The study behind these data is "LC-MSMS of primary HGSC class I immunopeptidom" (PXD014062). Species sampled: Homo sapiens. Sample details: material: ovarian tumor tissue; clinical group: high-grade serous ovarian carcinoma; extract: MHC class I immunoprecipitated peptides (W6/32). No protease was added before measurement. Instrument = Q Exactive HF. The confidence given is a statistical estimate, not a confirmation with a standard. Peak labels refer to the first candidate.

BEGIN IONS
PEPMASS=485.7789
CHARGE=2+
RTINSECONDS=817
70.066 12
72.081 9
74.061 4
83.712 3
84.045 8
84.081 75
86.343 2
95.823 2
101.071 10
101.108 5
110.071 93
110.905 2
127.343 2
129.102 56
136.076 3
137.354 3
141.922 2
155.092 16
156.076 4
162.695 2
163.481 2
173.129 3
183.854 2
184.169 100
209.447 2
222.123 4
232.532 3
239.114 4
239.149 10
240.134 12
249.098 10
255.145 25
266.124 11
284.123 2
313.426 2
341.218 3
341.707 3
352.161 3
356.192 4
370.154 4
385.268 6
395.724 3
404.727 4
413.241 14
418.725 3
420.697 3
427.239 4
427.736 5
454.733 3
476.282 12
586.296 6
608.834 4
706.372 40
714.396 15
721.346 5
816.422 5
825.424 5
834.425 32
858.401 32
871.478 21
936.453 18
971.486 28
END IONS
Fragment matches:
  255.145 y2+
  356.192 y3+
  586.296 y5+
  714.396 y6+
  427.239 b7++
  825.424 y7-NH3+
  239.149 b2-H2O+
  240.134 b2-NH3+
  418.725 b7-NH3++
  101.108 a1+
  370.154 int MTH
  72.081 imm V
  74.061 imm T
  84.045 imm Q-NH3
  84.081 imm K-NH3
  101.071 imm Q
  110.071 imm H
Best match: KQKVMTHV
Certainty: near certain, 99%
Modifications: none; Elemental formula: C42H75N13O11S; Monoisotopic mass: 969.5430 Da; Explained intensity: 37%; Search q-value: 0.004; Taxon: Homo sapiens; Precursor neutral mass: 969.543 Da